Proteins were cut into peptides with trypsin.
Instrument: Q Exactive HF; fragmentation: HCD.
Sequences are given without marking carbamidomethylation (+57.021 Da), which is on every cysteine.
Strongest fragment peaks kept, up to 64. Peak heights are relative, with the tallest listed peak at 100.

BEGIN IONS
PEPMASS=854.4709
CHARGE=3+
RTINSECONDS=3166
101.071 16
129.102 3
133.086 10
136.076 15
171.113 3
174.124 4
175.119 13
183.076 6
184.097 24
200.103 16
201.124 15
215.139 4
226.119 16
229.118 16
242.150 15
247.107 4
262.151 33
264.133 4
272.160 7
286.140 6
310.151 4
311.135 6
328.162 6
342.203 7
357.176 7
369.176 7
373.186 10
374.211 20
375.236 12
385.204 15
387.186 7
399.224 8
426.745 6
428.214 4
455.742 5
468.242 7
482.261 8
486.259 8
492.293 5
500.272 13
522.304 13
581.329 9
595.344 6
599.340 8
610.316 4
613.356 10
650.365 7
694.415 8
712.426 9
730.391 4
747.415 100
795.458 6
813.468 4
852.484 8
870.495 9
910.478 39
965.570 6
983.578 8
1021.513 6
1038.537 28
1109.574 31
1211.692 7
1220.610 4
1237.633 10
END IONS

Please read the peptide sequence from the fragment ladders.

The precursor ion (m/z 854.4709, charge 3+) has a neutral mass of 2560.391 Da.

y ions: C-terminus first, starting mass water plus a proton (19.018):
y1 175.119: +156.101 = R
y2 262.151: +87.032 = S
y3 375.236: +113.085 = L/I
y4 522.304: +147.068 = F
y5 650.365: +128.061 = Q
y6 747.415: +97.050 = P
y7 910.478: +163.063 = Y
y8 1038.537: +128.059 = Q
y9 1109.574: +71.037 = A
y10 1237.633: +128.059 = Q
Last y ion to MH+: 1323.77 = a gap, not read here

The b ladder begins at 1.007 (a proton) and is read from the N-terminus:
b ion 385.204: +384.197 = a gap, not read here
b ion 486.259: +101.055 = T
b ion 599.340: +113.081 = L/I
b ion 712.426: +113.086 = L/I
b ion 813.468: +101.042 = T
b ion 870.495: +57.027 = G
b ion 983.578: +113.083 = L/I
b ion 1211.692: +228.114 = possibly D + L/I, or E + V

Between the cleavages of b 1211.692 and y 1237.633, by the precursor mass: 113.08 = L/I

Together the steps give [gap 384.197]TLLTGL[gap 228.114]LQAQYPQFLSR, with each open stretch written as its mass. L = Leu or Ile.

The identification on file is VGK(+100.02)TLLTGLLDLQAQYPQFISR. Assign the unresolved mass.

384.197 Da is VGK(+100.02), whose residues add up to 384.201.
228.114 Da is LD, whose residues add up to 228.111.
Peptide mass: 2560.390 Da (calculated).

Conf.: very high, 99%
Annotation: 101.071 is Imm-Q, 129.102 is a2, 136.076 is Imm-Y, 171.113 is int. GL, 175.119 is y1, 200.103 is int. QA, 201.124 is int. IS, 215.139 is int. TL, 226.119 is int. PQ, 229.118 is int. LD, 242.150 is int. LQ, 262.151 is y2, 272.160 is int. LTG, 286.140 is int. GK(+100.02), 328.162 is int. QAQ, 342.203 is int. LLD, 357.176 is int. DLQ, 369.176 is int. GK(+100.02)T-H2O, 373.186 is int. PQF, 374.211 is y6++, 375.236 is y3, 385.204 is b3, 387.186 is int. GK(+100.02)T, 399.224 is int. GLLD, 426.745 is b8-H2O++, 428.214 is int. DLQA, 455.742 is y7++, 468.242 is b4-H2O, 486.259 is b4, 492.293 is b9++, 500.272 is int. GK(+100.02)TL, 522.304 is y4, 581.329 is b5-H2O, 599.340 is b5, 610.316 is y10-H2O++, 650.365 is y5, 694.415 is b6-H2O, 712.426 is b6, 730.391 is y6-NH3, 747.415 is y6, 795.458 is b7-H2O, 813.468 is b7, 852.484 is b8-H2O, 870.495 is b8, 910.478 is y7, 965.570 is b9-H2O, 983.578 is b9, 1021.513 is y8-NH3, 1038.537 is y8, 1109.574 is y9, 1211.692 is b11, 1220.610 is y10-NH3, 1237.633 is y10